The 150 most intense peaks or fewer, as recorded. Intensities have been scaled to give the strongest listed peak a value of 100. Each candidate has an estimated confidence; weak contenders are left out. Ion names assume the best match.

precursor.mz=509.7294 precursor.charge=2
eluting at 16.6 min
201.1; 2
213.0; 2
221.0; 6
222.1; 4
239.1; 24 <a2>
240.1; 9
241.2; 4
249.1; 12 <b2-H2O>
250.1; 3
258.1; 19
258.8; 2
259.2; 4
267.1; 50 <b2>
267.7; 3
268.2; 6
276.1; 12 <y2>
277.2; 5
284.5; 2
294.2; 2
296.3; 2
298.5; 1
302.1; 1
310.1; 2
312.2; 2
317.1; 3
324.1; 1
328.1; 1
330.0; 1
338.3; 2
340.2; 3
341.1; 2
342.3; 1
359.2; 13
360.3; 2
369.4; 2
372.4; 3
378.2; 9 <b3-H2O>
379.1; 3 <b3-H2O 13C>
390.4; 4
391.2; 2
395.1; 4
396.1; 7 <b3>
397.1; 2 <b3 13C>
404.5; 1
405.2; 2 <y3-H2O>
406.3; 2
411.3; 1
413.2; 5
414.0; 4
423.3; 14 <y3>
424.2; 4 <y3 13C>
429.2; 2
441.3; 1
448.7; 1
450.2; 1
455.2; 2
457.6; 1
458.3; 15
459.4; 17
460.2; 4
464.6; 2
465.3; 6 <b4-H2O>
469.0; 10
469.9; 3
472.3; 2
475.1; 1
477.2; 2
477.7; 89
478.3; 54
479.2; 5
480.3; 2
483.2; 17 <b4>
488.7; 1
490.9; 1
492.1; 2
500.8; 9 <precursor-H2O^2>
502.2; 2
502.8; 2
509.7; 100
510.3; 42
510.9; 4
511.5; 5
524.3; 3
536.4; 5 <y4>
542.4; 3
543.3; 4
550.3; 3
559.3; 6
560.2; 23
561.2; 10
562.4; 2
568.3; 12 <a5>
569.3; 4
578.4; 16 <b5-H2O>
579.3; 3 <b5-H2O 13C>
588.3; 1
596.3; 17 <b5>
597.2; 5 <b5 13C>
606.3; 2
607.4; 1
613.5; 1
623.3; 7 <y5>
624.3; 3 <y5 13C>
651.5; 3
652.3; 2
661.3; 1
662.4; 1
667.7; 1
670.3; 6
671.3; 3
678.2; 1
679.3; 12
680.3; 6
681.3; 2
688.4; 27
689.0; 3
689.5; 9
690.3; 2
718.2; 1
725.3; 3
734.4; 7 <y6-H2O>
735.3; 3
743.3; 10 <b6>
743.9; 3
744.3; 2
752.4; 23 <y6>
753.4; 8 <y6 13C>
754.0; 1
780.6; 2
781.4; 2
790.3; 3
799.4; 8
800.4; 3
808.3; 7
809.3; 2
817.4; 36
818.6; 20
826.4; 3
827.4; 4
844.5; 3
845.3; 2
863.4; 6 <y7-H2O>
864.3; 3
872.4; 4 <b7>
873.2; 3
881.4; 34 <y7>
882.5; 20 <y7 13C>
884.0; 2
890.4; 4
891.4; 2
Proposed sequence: HEESIM[Oxidation]EK, probability 99%
PTMs: oxidation on M6; Calculated mass: 1017.4437 Da; Precursor mass error: +0.5 ppm; Matched intensity: 31%; Cleavages seen: 7 of 7; Measured neutral mass: 1017.444 Da

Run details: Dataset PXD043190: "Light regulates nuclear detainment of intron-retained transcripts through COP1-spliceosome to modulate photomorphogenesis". The sample originates from Arabidopsis thaliana. The sample: genotype: DCS6 overexpression (YFP tag); treatment: immunoprecipitation bait DCS6 (YFP tag). Cleavage enzyme: trypsin. Spectra were recorded on Orbitrap Fusion using HCD fragmentation. Expect fragment mass errors of up to 0.5 m/z.